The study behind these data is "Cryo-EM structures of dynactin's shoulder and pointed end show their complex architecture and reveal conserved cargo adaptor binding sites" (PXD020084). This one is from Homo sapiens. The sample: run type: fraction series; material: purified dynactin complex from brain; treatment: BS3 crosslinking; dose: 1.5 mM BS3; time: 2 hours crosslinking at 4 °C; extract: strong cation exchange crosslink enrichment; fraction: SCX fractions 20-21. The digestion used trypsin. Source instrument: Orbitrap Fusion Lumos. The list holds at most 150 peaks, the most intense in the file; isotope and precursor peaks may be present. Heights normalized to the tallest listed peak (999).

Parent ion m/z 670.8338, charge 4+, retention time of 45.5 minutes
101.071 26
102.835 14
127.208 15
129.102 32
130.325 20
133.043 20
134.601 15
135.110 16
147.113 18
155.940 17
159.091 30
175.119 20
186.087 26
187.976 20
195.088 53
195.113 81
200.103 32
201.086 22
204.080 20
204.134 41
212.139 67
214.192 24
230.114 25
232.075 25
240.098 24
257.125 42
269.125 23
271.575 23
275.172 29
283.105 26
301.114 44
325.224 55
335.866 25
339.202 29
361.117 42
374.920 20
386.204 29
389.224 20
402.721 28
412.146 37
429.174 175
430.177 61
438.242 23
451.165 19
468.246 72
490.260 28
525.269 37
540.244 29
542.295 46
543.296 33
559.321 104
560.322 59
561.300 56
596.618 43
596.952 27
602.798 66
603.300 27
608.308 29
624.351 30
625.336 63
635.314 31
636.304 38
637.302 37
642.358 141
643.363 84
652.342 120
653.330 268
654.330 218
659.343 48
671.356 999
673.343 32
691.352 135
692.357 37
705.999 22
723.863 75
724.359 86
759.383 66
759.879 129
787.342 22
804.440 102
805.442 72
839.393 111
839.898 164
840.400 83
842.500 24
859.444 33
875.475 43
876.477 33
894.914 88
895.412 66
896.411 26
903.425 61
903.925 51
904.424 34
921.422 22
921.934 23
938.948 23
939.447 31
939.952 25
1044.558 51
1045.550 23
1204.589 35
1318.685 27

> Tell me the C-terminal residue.
K (lysine).

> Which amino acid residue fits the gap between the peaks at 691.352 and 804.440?
The step is 113.088; leucine or isoleucine (L/I) has residue mass 113.084 and matches it.

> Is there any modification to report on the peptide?
Yes, the peptide is modified: carbamidomethylation on C12 and carbamidomethylation on C16.

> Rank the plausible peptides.
GHPLGATGLAQC[+57.0215]AELC[+57.0215]WQLRGEAGK
Reliability: high, 99%

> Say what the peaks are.
147.113 y1, 204.134 y2, 275.172 y3, 1044.558 y9, 1204.589 y10, 602.798 y10++, 659.343 y11++, 723.863 y12++, 759.383 y13++, 839.393 y14++, 903.425 y15++, 938.948 y16++, 195.088 b2, 691.352 b8, 804.440 b9, 402.721 b9++, 875.475 b10, 438.242 b10++, 129.102 y1-H2O, 386.204 y4-H2O, 894.914 y15-NH3++, 673.343 b8-H2O, 230.114 int(GAT), 339.202 int(PLGA), 361.117 int(C[+57.0215]AE), 101.071 immonium Q, 133.043 immonium C(cam), 159.091 immonium W, 603.300 y10++ isotope, 692.357 b8 isotope, 724.359 y12++ isotope, 805.442 b9 isotope, 839.898 y14++ isotope, 840.400 y14++ 2nd isotope, 876.477 b10 isotope, 895.412 y15-NH3++ isotope, 903.925 y15++ isotope, 904.424 y15++ 2nd isotope, 939.447 y16++ isotope, 939.952 y16++ 2nd isotope

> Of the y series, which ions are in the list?
y1, y2, y3, y9, y10, y11, y12, y13, y14, y15 and y16.

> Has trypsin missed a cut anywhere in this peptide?
The sequence shows 1: after R20.

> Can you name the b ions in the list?
b2, b8, b9 and b10.

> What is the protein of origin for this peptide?
Sterol carrier protein 2 (SCP2, P22307), residues 354 to 378.